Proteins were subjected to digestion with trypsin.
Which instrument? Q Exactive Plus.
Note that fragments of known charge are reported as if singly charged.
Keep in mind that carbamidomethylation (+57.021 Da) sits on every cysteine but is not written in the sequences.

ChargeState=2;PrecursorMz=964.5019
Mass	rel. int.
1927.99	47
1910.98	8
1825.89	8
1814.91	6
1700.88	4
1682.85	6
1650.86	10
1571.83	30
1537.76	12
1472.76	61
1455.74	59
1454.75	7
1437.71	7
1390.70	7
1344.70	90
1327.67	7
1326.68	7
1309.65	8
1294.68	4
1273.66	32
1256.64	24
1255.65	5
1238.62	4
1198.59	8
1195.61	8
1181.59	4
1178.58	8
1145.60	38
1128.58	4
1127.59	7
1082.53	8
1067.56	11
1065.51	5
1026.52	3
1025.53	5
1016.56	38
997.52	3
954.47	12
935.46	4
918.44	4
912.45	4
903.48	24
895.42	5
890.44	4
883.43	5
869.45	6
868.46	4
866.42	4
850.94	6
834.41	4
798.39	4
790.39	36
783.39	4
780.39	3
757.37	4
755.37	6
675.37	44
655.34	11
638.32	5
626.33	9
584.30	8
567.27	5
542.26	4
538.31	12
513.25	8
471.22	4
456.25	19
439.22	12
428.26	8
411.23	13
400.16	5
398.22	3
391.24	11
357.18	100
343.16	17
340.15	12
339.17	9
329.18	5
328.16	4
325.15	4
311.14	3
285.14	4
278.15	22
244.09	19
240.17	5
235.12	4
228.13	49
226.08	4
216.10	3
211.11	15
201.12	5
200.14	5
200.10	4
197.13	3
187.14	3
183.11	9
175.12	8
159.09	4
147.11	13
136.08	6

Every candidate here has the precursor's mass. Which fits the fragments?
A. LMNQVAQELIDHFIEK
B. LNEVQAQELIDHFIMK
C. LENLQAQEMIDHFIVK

Selected: B, LNEVQAQELIDHFIMK.

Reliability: 99%
Fragment matches: 357.18 b3, 1344.70 y11, 1472.76 y12, 1455.74 y12-17, 228.13 b2, 1927.99 p, 675.37 y5, 1145.60 y9, 1016.56 y8, 790.39 y6, 1273.66 y10, 1571.83 y13, 1256.64 y10-17, 903.48 y7, 278.15 y2, 244.09 NE internal, 456.25 b4, 343.16 NEV internal, 211.11 b2-17, 147.11 y1, 538.31 y4, 340.15 b3-17, 439.22 b4-17, 1537.76 b13, 655.34 b6, 391.24 y3, 1650.86 b14, 339.17 b3-18, 584.30 b5, 513.25 IDHF internal, 428.26 a4, 1454.75 y12-18, 1390.70 b12, 1327.67 y11-17, 1326.68 y11-18, 1127.59 y9-18, 1814.91 y15, 1682.85 y14-18, 850.94 y14^2, 400.16 DHF internal, 638.32 b6-17, 1255.65 y10-18, 329.18 a3, 567.27 b5-17, 1025.53 b9, 895.42 b8-17, 200.14 a2, 471.22 NEVQ internal, 285.14 HF internal, 200.10 QA internal, 912.45 b8, 783.39 b7, 1128.58 y9-17, 1700.88 y14, 325.15 NEV-18 internal, 226.08 NE-18 internal, 328.16 QAQ internal, 398.22 HFI internal, 997.52 a9, 216.10 NE-28 internal